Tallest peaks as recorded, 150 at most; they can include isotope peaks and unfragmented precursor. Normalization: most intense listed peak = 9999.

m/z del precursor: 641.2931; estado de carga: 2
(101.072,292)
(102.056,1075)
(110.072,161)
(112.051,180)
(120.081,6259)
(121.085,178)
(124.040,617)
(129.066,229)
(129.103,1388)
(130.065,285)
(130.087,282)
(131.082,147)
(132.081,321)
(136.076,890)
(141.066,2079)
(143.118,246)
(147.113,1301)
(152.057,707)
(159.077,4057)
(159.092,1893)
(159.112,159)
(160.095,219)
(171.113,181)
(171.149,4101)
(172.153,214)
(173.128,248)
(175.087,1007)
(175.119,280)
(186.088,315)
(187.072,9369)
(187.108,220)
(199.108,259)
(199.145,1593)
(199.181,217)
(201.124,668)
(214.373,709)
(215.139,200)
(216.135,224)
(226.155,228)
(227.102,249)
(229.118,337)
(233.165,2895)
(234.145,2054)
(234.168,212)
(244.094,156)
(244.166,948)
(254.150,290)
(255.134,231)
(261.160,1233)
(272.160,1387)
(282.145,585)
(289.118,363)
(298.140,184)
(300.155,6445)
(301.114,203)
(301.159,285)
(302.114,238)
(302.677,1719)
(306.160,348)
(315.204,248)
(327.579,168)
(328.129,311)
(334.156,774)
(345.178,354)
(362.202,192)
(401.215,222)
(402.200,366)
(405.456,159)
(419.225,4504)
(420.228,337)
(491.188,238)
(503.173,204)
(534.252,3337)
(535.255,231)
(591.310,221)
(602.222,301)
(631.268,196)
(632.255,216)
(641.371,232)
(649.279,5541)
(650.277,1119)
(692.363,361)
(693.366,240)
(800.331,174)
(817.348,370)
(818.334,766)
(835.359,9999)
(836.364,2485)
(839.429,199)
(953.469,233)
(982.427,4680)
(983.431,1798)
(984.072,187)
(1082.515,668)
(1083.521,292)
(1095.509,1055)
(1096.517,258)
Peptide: GELFWDDGQSK
Assignment confidence: near certain
Competing matches: none close
Chemical formula: C57H80N14O20 | Share of listed intensity explained: 76% | Neutral mass: 1280.572 Da | Order taken from the database: G1-E2
Peaks accounted for:
835.359  y7
187.072  b2
300.155  b3
120.081  imm F
649.279  y6
982.427  y8
419.225  y4
159.077  a2
534.252  y5
233.165  internal-LF-CO
836.364  y7 M+1
234.145  y2
159.092  imm W
983.431  y8 M+1
129.103  y1-H2O
272.160  a3
147.113  y1
261.160  internal-LF
650.277  y6 M+1
102.056  imm E
1095.509  y9
334.156  internal-FW
818.334  y7-NH3
282.145  b3-H2O
817.348  y7-H2O
402.200  y4-NH3
345.178  y3-NH3
306.160  internal-FW-CO
420.228  y4 M+1
186.088  internal-GQ
101.072  imm Q
301.159  b3 M+1
130.087  y1-NH3
1096.517  y9 M+1
302.114  internal-WD
535.255  y5 M+1
216.135  y2-H2O
401.215  y4-H2O
160.095  imm W M+1
632.255  y6-NH3
234.168  internal-LF-CO M+1
301.114  internal-DGQ
631.268  y6-H2O
362.202  y3
121.085  imm F M+1

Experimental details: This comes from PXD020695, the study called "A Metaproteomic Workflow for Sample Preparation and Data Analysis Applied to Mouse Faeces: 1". Experimental condition: organism: mouse gut metagenome; material: faeces. Digested with trypsin. Spectra from Q Exactive HF, fragmentation method HCD.